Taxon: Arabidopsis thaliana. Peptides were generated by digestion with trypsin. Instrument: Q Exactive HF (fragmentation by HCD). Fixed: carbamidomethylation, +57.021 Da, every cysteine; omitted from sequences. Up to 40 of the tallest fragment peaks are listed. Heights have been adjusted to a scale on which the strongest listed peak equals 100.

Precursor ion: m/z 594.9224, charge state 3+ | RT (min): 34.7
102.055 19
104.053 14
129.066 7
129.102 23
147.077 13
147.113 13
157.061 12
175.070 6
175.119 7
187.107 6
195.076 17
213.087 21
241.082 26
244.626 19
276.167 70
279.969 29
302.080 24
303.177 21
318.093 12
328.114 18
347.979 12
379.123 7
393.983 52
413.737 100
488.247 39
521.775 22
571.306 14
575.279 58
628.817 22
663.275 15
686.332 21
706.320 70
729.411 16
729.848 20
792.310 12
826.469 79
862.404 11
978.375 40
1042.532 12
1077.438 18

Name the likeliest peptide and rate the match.
KM[Oxidation]EEEEEGVMSPDTR
Match confidence: 99%
Close rivals: nothing close

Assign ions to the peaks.
175.119 [y1]; 276.167 [y2]; 488.247 [y4]; 244.626 [y4^2]; 575.279 [y5]; 706.320 [y6]; 862.404 [y8]; 792.310 [b6]; 978.375 [b8]; 1077.438 [b9]; 102.055 [E immonium]; 104.053 [M immonium]

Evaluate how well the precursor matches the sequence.
Expected m/z 594.9222; deviation +0.3 ppm.

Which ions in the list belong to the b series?
b6, b8 and b9.

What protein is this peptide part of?
Pentatricopeptide repeat-containing protein At3g56030, mitochondrial (At3g56030, Q9LY43), residues 220 to 234 (other genes whose proteins hold it: 2).

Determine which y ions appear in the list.
y1, y2, y4, y5, y6 and y8.